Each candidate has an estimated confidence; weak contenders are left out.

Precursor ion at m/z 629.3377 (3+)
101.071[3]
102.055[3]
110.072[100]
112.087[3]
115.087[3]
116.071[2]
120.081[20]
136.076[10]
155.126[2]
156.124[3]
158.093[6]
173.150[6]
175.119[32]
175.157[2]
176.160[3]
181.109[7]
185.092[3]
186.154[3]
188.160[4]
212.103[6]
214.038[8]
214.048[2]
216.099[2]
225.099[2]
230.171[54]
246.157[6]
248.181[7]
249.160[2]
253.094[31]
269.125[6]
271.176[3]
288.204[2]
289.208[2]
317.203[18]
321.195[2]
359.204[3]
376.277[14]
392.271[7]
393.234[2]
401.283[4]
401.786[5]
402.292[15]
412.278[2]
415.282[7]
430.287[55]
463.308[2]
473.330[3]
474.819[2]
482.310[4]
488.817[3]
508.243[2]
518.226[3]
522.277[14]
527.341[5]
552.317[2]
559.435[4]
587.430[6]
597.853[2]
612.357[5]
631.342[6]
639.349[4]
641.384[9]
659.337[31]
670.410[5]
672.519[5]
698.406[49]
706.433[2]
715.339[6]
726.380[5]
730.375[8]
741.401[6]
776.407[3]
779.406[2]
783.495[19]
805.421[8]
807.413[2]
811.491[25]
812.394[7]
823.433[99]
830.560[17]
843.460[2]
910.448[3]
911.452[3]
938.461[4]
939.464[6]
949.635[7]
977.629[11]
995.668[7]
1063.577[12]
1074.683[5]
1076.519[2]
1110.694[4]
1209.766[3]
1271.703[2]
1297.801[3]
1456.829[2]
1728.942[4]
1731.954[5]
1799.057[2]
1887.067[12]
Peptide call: [TMT6plex]-SIPNGLHDPSSTYIR
Assignment confidence: confident
Mods: a TMT 6/10/11-plex tag on the N-terminus
Formula: C80[13C]4H133N22[15N]O26
Mass error: +0.9 ppm
Intensity explained: 66%
Cleavages seen: 13 of 14
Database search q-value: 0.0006
Protein match: Coiled-coil domain-containing protein 85C (CCDC85C, A6NKD9)
Position in protein: 258-272
Organism: Homo sapiens
Order not shown by the fragments: T12-Y13
Peak assignments: immonium H at 110.072, immonium R-NH3 at 112.087, immonium Y at 136.076, y1-NH3 at 158.093, y1 at 175.119, PS internal at 185.092, PN internal at 212.103, HD-CO internal at 225.099, cleaved tag at 230.171, HD internal at 253.094, PNG internal at 269.125, y2-NH3 at 271.176, y2 at 288.204, a1 at 289.208, b1 at 317.203, a2 at 402.292, b2-H2O at 412.278, b2 at 430.287, b3 at 527.341, y4 at 552.317, y5 at 639.349, b4 at 641.384, b11-NH3++ at 659.337, a5 at 670.410, b5 at 698.406, y6 at 726.380, y14-H2O++ at 776.407, a6 at 783.495, y7-H2O at 805.421, b6 at 811.491, y7 at 823.433, y8 at 938.461, b8 at 1063.577

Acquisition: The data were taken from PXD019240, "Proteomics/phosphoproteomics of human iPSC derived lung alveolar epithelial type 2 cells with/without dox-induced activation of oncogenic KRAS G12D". This one is from Homo sapiens. Sample details: strain: iPSC line with NKX2-1 GFP and SFTPC tdTomato reporters; material: iPSC-derived alveolar epithelial type 2 cells; genotype: doxycycline-inducible KRAS G12D in AAVS1; extract: whole proteome; tmt mix: doxycycline vs vehicle. The protein sample was treated with trypsin for digestion. MS used: Q Exactive HF-X. Charge deconvolution was applied to those fragments whose charge was readable.